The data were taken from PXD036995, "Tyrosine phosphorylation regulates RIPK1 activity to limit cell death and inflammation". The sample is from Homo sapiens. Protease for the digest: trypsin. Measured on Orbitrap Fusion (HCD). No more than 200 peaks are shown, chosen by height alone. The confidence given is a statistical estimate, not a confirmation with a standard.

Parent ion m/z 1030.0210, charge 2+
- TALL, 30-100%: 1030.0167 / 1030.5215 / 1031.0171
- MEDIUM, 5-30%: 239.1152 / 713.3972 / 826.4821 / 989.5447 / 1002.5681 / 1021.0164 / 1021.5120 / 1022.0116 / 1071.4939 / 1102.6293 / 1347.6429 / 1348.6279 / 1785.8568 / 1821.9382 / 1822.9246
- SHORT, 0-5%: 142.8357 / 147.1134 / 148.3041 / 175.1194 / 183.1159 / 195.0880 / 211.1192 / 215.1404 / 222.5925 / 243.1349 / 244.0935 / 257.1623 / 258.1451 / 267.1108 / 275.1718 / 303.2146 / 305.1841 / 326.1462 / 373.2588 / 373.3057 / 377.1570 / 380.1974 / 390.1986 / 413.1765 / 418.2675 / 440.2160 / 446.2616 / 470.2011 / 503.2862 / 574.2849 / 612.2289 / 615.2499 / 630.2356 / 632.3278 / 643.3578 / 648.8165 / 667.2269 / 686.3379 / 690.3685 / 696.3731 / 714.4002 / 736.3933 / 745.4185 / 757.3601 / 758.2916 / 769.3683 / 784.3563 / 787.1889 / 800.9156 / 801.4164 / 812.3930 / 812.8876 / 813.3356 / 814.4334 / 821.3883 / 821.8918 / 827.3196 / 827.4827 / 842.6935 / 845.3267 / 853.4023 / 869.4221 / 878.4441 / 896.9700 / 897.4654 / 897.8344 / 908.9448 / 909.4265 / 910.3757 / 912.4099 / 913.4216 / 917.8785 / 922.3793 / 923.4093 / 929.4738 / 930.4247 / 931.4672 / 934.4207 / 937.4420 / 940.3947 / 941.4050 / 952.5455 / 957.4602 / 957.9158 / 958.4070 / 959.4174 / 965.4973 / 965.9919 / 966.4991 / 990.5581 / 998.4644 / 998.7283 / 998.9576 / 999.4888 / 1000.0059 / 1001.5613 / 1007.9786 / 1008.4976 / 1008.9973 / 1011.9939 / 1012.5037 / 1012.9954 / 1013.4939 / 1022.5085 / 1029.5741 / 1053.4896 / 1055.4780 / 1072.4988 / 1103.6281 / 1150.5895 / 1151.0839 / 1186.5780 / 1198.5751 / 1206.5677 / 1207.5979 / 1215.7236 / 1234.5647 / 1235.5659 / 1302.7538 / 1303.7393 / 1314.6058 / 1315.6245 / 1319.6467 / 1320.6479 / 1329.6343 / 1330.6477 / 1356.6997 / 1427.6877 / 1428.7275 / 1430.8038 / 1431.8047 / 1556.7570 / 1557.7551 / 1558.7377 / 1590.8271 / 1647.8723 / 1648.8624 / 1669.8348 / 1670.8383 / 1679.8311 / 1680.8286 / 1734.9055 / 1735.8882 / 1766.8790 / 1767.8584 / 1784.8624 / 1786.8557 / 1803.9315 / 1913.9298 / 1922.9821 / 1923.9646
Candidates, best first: {"ELTDEEAERLQLEIDQK": 0.99}
Matched intensity: 24%
Cleavages seen: 11 of 16
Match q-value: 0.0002
Protein's organism: Homo sapiens
Order taken from the database: T3-D4, E6-L10
Peak identities:
  1030.02 p²⁺
  1021.51 p-NH3²⁺
  1022.01 p-NH3²⁺ M+1
  1021.02 p-H2O²⁺
  1785.86 b15 M+1
  1784.86 b15
  258.15 y2-NH3
  275.17 y2
  1556.76 b13
  1022.51 p-NH3²⁺ M+2
  390.20 y3
  1670.84 b14 M+1
  1786.86 b15 M+2
  1557.76 b13 M+1
  1669.83 b14
  1314.61 b11
  257.16 y2-H2O
  147.11 y1
  215.14 a2
  965.99 y16²⁺ M+1
  503.29 y4
  1427.69 b12
  801.42 y13²⁺ M+1
  1186.58 b10
  1767.86 b15-NH3
  908.94 y15²⁺
  800.92 y13²⁺
  632.33 y5
  1766.88 b15-H2O
  965.50 y16²⁺
  1055.48 b9-H2O
  243.13 b2
  745.42 y6
  736.39 y12²⁺
  648.82 b11-H2O²⁺